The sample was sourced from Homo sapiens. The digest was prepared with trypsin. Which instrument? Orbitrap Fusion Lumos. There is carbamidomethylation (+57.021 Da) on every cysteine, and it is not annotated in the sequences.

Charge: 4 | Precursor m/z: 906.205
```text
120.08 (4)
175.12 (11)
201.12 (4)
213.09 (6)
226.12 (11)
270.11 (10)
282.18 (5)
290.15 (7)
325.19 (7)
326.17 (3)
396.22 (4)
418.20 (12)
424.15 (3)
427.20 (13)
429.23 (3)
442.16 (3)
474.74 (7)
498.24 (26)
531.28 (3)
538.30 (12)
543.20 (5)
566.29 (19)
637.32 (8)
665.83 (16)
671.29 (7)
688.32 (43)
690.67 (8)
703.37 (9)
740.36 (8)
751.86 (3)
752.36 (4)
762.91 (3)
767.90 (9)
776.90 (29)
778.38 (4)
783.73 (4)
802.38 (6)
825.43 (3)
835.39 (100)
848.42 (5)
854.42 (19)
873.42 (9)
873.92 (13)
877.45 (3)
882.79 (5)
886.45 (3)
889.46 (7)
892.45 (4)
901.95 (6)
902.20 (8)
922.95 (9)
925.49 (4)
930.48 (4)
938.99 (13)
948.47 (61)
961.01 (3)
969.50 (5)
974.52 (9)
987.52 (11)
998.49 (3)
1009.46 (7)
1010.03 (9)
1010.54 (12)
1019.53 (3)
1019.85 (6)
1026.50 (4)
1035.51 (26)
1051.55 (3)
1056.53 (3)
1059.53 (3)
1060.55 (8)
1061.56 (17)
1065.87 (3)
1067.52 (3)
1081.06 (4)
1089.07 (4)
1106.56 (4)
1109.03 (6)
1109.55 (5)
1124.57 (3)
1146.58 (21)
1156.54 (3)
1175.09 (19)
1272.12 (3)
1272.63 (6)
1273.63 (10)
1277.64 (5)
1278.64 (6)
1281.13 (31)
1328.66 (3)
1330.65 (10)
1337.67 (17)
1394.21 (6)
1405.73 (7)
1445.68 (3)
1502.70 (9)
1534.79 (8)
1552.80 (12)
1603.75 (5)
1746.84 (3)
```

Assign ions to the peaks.
y6 (835.39), y7 (948.47), y5 (688.32), b24^2 (1281.13), b13^2 (776.90), y4 (498.24), y19^2 (1035.51), b21^2 (1146.58), b5 (566.29), b24^3 (854.42), b22^2 (1175.09), y8 (1061.56), b25^2 (1337.67), y11^2 (665.83), y3 (427.20), b16^2 (938.99), y16^2 13C (873.92), b18^2 13C (1010.54), a5 (538.30), b13 (1552.80), y6^2 (418.20), int PQ (226.12), y1 (175.12), y11 (1330.65), y10 (1273.63), int DGP (270.11), b12^2 (703.37), y13 (1502.70), b17^2 (974.52), y17^2 (922.95), y16^2 (873.42), b18^2 (1010.03), b13-18^2 (767.90), b19^2 (1060.55), b13-18 (1534.79), precursor-17^4 13C (902.20), y19^3 (690.67), y10^2 (637.32), b12 (1405.73), y5-17 (671.29), y2 (290.15), b15^2 (889.46), y7^2 (474.74), int PQV (325.19), precursor-17^4 (901.95), b24-18^2 13C (1272.63), b11 13C (1278.64), int PD (213.09), b26^2 (1394.21), y14^2 (802.38), b11 (1277.64), b3-18 (282.18), y14 (1603.75), immonium F (120.08), b20^2 (1089.07), y13^2 13C (752.36), b22^3 (783.73), int PQVA (396.22), y19-18^2 (1026.50), b2 (201.12), b7 (778.38), y12 (1445.68), b29^3 (1065.87), b24-18^2 (1272.12), int PDI (326.17), y8^2 (531.28), b19-18^2 (1051.55), b4 (429.23), b14^2 (825.43), b25-18^2 (1328.66), y13^2 (751.86)

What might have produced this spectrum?
VTVEHPDKLEEKFPQVAATGDGPDIIFW[+3.9949]AHDR
ID confidence: high, 90%

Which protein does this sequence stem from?
Maltose/maltodextrin-binding periplasmic protein (malE, P0AEX9, Escherichia coli), residues 61 to 92.

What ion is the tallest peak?
The peak at m/z 835.39 is y6: the last 6 residues (FWAHDR), charge 1+.

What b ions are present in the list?
b2, b4, b5, b7, b11, b12, b13, b14, b15, b16, b17, b18, b19, b20, b21, b22, b24, b25, b26 and b29.